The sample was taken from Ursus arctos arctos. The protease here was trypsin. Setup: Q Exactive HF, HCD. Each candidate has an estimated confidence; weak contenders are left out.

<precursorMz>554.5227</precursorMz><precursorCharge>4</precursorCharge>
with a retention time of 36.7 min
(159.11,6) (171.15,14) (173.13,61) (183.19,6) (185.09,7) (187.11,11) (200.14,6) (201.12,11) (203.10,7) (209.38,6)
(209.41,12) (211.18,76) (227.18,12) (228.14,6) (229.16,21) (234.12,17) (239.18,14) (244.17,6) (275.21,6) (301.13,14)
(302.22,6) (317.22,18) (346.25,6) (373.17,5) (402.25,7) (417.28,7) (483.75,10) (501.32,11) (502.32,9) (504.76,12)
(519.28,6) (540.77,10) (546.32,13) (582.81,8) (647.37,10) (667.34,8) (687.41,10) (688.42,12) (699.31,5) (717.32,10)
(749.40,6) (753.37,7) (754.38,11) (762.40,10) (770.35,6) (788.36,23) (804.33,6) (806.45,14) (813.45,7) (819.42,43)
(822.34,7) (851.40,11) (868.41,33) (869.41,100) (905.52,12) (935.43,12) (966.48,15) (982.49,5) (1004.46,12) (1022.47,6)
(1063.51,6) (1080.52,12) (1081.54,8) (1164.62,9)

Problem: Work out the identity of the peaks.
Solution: a(2) 173.13 | b(2) 201.12 | y(2) 275.21 | y(3) 346.25 | TEAA internal 373.17 | y(4) 417.28 | y(9)^2 483.75 | y(10)^2 540.77 | y(6) 647.37 | b(6)-H2O 699.31 | b(6) 717.32 | y(7) 762.40 | b(7)-H2O 770.35 | b(7) 788.36 | y(8) 819.42 | b(8) 935.43 | y(9) 966.48 | b(9)-H2O 1004.46 | b(9) 1022.47 | y(10)-NH3 1063.51 | y(10) 1080.52

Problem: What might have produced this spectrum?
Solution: SLYHSEAFSINFGDTEAAKK 99%